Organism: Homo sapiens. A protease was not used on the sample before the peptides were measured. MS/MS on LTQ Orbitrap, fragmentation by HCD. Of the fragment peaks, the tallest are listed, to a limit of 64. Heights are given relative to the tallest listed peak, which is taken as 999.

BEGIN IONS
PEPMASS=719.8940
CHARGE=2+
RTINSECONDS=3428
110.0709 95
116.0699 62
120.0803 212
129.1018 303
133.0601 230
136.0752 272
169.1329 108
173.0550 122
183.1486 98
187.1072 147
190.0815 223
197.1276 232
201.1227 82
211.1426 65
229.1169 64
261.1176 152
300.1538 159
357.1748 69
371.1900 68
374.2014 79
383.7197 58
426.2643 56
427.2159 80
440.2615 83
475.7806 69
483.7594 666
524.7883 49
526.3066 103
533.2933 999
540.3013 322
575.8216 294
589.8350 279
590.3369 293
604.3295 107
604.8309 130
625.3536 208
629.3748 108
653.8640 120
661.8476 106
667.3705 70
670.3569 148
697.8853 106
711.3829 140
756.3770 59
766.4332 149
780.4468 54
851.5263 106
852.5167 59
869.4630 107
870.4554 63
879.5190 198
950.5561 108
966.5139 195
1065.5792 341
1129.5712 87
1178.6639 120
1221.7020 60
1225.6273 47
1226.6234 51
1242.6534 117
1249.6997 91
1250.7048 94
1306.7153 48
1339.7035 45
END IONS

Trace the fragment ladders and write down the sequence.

The neutral mass of the precursor (m/z 719.8940, 2+) is 1437.773 Da.

The y ladder begins at 19.018 (water plus a proton) and is read from the C-terminus:
y1 133.0601: +114.0423 = N
y2 190.0815: +57.0214 = G
y3 261.1176: +71.0361 = A
y4 374.2014: +113.0838 = L/I
y? 966.5139: +592.3125 = unidentified residues
y? 1129.5712: +163.0573 = Y
y? 1242.6534: +113.0822 = L/I
y? 1339.7035: +97.0501 = P
Between the last y ion and the whole peptide (MH+): 99.08 = V

b ions read from the N-terminal end; the starting point is a proton (1.007):
b2 197.1276: +196.1203 = a gap (could be P + V, in either order)
b? 629.3748: +432.2472 = unidentified residues
b? 766.4332: +137.0584 = H
b? 879.5190: +113.0858 = L/I
b? 950.5561: +71.0371 = A
b? 1065.5792: +115.0231 = D
b? 1178.6639: +113.0847 = L/I
b? 1249.6997: +71.0358 = A
b? 1306.7153: +57.0156 = G
MH+ - H2O - last b ion: 114.05 = N

The complement of y 966.5139 lies 156.10 from b 629.3748: R

The sequence assigned to this spectrum is VPLYRHIADLAGN, and its computed mass is 1437.773 Da. The mass differences alone cannot distinguish L from I.

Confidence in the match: almost certain
Ions assigned:
mz,ion
110.0709,imm H
133.0601,y1
136.0752,imm Y
169.1329,a2
173.0550,y2-NH3
183.1486,PL-CO internal
190.0815,y2
197.1276,b2
201.1227,DL-CO internal
211.1426,PL internal
229.1169,DL internal
261.1176,y3
300.1538,IAD internal
357.1748,y4-NH3
371.1900,ADLA internal
374.2014,y4
383.7197,b6^2
440.2615,b7^2
475.7806,b8^2
483.7594,y9^2
533.2933,b9^2
589.8350,b10^2
590.3369,b10^2+i
625.3536,b11^2
629.3748,b5
653.8640,b12^2
661.8476,y12-NH3^2
670.3569,y12^2
711.3829,precursor-NH3^2
766.4332,b6
780.4468,PLYRHI internal
851.5263,a7
879.5190,b7
950.5561,b8
966.5139,y9
1065.5792,b9
1129.5712,y10
1178.6639,b10
1221.7020,a11
1225.6273,y11-NH3
1226.6234,y11-NH3+i
1242.6534,y11
1249.6997,b11
1250.7048,b11+i
1306.7153,b12
1339.7035,y12